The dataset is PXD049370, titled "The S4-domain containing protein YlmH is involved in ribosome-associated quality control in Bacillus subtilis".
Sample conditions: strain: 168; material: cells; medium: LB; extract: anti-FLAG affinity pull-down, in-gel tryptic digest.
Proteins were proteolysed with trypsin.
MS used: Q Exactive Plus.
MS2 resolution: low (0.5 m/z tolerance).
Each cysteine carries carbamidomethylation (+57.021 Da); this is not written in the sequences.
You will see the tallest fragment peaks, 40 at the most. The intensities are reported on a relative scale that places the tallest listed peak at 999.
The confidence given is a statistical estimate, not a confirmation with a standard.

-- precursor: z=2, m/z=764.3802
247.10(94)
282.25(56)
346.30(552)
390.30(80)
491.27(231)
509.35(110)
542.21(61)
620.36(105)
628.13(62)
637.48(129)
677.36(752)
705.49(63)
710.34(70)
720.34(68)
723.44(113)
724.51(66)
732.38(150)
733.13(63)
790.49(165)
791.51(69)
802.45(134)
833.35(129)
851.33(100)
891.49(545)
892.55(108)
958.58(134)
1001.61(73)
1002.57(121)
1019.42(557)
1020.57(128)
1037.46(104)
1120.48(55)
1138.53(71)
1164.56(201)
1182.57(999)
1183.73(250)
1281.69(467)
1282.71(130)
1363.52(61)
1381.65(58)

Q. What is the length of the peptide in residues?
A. 13 residues in total.

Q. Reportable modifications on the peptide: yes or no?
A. Yes. What should be reported: oxidation on M1.

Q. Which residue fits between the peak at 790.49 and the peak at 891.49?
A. The spacing comes out at 101.00. That corresponds to threonine (T), residue mass 101.05.

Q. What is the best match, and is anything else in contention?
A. M(+15.99)VVYQTIGETGWK
Posterior probability: 99%

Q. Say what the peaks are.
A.
b2	247.10
b3	346.30
y3	390.30
y4 or b4-H2O	491.27
b4	509.35
y5	620.36
b5	637.48
y6	677.36
a6	710.34
b6-H2O	720.34
y7	790.49
y7+i	791.51
b7-H2O	833.35
b7	851.33
y8	891.49
y8+i	892.55
y9-H2O	1001.61
y9-NH3	1002.57
y9	1019.42
y9+i	1020.57
b9	1037.46
b10-H2O	1120.48
b10	1138.53
y10-H2O	1164.56
y10	1182.57
y10+i	1183.73
y11	1281.69
y11+i	1282.71
b12-H2O	1363.52
b12	1381.65

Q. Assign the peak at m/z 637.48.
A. m/z 637.48 = b5; the first 5 residues (MVVYQ), charge 1+.

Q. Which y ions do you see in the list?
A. y3, y5, y6, y7, y8, y9, y10 and y11.

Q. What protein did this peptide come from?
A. Methyl-accepting chemotaxis protein McpC (mcpC, P54576), residues 245 to 257.